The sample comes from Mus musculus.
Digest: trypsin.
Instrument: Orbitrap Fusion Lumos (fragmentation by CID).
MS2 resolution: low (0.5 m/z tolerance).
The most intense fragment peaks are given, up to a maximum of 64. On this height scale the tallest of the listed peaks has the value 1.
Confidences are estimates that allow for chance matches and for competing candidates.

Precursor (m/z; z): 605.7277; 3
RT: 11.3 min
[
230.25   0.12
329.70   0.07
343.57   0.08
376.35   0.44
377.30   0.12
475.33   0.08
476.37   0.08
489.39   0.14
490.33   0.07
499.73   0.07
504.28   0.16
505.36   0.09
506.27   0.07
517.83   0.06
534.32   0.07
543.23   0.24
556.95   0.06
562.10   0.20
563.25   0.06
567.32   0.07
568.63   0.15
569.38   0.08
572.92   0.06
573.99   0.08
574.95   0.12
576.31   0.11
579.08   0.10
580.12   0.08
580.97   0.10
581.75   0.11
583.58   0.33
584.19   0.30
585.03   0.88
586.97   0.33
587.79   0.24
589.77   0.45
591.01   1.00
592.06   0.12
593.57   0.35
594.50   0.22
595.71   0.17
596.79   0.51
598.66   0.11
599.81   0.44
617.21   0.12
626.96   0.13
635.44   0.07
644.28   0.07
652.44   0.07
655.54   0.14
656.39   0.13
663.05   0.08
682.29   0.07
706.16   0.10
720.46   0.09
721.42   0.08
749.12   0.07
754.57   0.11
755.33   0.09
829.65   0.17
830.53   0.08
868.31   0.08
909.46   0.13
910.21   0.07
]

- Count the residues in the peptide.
  It has 10 residues.

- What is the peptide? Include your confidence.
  {"[TMT6plex]-K[TMT6plex]VPQSSILQK[TMT6plex]": "near certain, 99%"}

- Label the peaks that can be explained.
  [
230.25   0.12 [?]
329.70   0.07 [?]
343.57   0.08 [?]
376.35   0.44 [y1]
377.30   0.12 [y1 isotope]
475.33   0.08 [?]
476.37   0.08 [?]
489.39   0.14 [?]
490.33   0.07 [?]
499.73   0.07 [b5 2+]
504.28   0.16 [y2]
505.36   0.09 [?]
506.27   0.07 [?]
517.83   0.06 [?]
534.32   0.07 [b6-H2O 2+]
543.23   0.24 [b6 2+]
556.95   0.06 [?]
562.10   0.20 [?]
563.25   0.06 [?]
567.32   0.07 [?]
568.63   0.15 [?]
569.38   0.08 [?]
572.92   0.06 [?]
573.99   0.08 [?]
574.95   0.12 [?]
576.31   0.11 [?]
579.08   0.10 [?]
580.12   0.08 [?]
580.97   0.10 [?]
581.75   0.11 [?]
583.58   0.33 [?]
584.19   0.30 [?]
585.03   0.88 [?]
586.97   0.33 [?]
587.79   0.24 [?]
589.77   0.45 [?]
591.01   1.00 [b7-H2O 2+]
592.06   0.12 [?]
593.57   0.35 [?]
594.50   0.22 [?]
595.71   0.17 [?]
596.79   0.51 [?]
598.66   0.11 [?]
599.81   0.44 [?]
617.21   0.12 [?]
626.96   0.13 [?]
635.44   0.07 [?]
644.28   0.07 [?]
652.44   0.07 [?]
655.54   0.14 [?]
656.39   0.13 [?]
663.05   0.08 [?]
682.29   0.07 [?]
706.16   0.10 [?]
720.46   0.09 [b9 2+]
721.42   0.08 [?]
749.12   0.07 [?]
754.57   0.11 [?]
755.33   0.09 [?]
829.65   0.17 [?]
830.53   0.08 [?]
868.31   0.08 [?]
909.46   0.13 [?]
910.21   0.07 [?]
]

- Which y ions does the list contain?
  y1 and y2.

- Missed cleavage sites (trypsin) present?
  Count: 1. Location: after K1.